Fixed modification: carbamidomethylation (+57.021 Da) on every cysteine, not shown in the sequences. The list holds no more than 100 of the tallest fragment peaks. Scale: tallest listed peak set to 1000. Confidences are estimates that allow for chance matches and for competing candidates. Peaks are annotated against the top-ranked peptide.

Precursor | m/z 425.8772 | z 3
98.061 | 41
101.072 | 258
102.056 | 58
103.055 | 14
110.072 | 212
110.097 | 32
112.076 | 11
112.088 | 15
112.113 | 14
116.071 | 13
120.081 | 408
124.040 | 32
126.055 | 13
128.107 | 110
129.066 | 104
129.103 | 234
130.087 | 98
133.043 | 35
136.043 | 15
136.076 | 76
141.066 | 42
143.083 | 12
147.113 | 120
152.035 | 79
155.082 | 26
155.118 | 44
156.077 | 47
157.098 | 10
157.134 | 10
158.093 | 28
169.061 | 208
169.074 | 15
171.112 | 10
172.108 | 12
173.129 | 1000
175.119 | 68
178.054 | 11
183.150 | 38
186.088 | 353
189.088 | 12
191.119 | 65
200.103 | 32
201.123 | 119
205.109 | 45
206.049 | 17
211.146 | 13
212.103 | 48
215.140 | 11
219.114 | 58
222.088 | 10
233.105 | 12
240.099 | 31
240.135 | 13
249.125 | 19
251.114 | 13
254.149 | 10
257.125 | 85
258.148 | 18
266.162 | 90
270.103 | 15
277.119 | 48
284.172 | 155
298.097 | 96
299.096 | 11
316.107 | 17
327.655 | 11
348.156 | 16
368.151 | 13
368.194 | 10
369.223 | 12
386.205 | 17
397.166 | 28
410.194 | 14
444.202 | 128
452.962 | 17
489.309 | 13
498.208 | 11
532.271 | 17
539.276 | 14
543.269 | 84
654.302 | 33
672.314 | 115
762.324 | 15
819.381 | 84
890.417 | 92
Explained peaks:
- 147.113: y1
- 284.172: y2
- 444.202: y3
- 543.269: y4
- 672.314: y5
- 819.381: y6
- 410.194: y6²⁺
- 890.417: y7
- 201.123: b2
- 258.148: b3
- 386.205: b4
- 129.103: y1-H2O
- 130.087: y1-NH3
- 266.162: y2-H2O
- 654.302: y5-H2O
- 327.655: y5-H2O²⁺
- 240.135: b3-H2O
- 368.194: b4-H2O
- 173.129: a2
- 157.098: int(VG)
- 158.093: int(GQ-CO)
- 172.108: int(QA-CO)
- 186.088: int(GQ)
- 191.119: int(AF-CO)
- 200.103: int(QA)
- 219.114: int(AF)
- 249.125: int(FE-CO)
- 257.125: int(GQA)
- 270.103: int(CH-CO)
- 277.119: int(FE)
- 298.097: int(CH)
- 348.156: int(AFE)
- 397.166: int(VCH)
- 101.072: immonium Q
- 102.056: immonium E
- 110.072: immonium H
- 120.081: immonium F
- 133.043: immonium C(cam)
Interpretation: TVGQAFEVCHK
Confidence in the match: 99%
Precursor error: +1.6 ppm
Share of listed intensity explained: 75%
Bonds covered: 9 of 10
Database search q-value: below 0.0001
From protein: Carboxyl-terminal PDZ ligand of neuronal nitric oxide synthase protein (NOS1AP, O75052)
Residues: 160-170
Order taken from the database: T1-V2

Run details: The sample was obtained from Homo sapiens. Sample details: strain: Flp-In T-REx HEK293; material: cell lysate; genotype: stable expression of EGFP-CALCOCO1; treatment: bait: EGFP-CALCOCO1; extract: GFP immunoprecipitate. The peptides come from proteins digested with trypsin. Measured on Q Exactive (HCD).